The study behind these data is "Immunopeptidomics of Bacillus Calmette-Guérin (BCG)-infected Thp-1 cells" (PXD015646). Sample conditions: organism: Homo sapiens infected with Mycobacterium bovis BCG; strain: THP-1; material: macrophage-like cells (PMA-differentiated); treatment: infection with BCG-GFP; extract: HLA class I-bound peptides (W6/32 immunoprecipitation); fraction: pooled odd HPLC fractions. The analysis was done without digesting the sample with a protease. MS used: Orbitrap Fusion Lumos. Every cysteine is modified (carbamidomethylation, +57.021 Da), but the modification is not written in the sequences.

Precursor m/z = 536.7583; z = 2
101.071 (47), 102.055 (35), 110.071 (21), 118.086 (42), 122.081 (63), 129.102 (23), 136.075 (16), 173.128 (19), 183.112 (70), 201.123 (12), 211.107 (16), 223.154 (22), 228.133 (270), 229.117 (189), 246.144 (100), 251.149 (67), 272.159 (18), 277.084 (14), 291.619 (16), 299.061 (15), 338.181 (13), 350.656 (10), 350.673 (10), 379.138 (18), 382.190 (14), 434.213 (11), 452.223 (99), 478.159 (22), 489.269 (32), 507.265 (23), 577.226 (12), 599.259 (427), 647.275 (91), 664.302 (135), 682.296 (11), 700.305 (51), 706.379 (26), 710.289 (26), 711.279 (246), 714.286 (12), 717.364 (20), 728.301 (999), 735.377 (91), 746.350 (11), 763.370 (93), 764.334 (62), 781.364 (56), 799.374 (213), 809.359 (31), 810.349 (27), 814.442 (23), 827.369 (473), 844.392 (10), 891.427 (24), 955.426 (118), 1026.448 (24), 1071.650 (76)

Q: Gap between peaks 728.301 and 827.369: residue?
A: A residue mass of 99.068, that of valine (V), matches the observed gap of 99.068.

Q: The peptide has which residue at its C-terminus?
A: V, that is, valine.

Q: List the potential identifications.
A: HLSNM[Oxidation]EVQV
Confidence in the match: 0.99

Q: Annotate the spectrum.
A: [(118.086, "y1"), (246.144, "y2"), (251.149, "b2"), (338.181, "b3"), (452.223, "b4"), (599.259, "b5"), (728.301, "b6"), (827.369, "b7"), (955.426, "b8"), (228.133, "y2-H2O"), (229.117, "y2-NH3"), (434.213, "b4-H2O"), (291.619, "b5-NH3++"), (664.302, "b6-CH4SO"), (710.289, "b6-H2O"), (711.279, "b6-NH3"), (763.370, "b7-CH4SO"), (809.359, "b7-H2O"), (810.349, "b7-NH3"), (891.427, "b8-CH4SO"), (223.154, "a2"), (700.305, "a6"), (799.374, "a7"), (173.128, "internal-LS-CO"), (183.112, "internal-LS-H2O"), (201.123, "internal-LS"), (277.084, "internal-M[Oxidation]E"), (478.159, "internal-SNM[Oxidation]E"), (101.071, "immonium Q"), (102.055, "immonium E"), (110.071, "immonium H")]